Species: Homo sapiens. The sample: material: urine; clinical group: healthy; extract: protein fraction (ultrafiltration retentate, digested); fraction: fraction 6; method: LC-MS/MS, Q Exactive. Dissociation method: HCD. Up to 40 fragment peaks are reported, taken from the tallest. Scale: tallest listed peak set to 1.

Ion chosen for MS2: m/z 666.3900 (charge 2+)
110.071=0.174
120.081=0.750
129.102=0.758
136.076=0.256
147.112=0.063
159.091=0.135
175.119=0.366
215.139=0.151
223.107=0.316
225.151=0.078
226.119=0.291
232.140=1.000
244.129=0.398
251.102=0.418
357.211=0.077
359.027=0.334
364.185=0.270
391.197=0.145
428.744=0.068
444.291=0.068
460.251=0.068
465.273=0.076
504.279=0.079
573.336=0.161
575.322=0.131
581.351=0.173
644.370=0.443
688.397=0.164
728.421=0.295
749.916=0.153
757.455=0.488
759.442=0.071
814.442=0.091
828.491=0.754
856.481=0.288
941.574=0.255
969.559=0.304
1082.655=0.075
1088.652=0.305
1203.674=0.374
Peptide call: KDFLALALLDGR [99%]
Modifications: none
Calculated mass: 1330.7609 Da
Explained intensity: 57%
Cleavages seen: 10 of 11
Order taken from the database: L9-D10
Annotated peaks: 232.140 -> y2 | 828.491 -> y8 | 120.081 -> imm. F | 757.455 -> y7 | 644.370 -> y6 | 244.129 -> b2 | 1203.674 -> y11 | 175.119 -> y1 | 1088.652 -> y10 | 226.119 -> b2-H2O | 941.574 -> y9 | 688.397 -> b6 | 573.336 -> y5 | 391.197 -> b3 | 575.322 -> b5 | 504.279 -> b4 | 759.442 -> b7 | 460.251 -> y4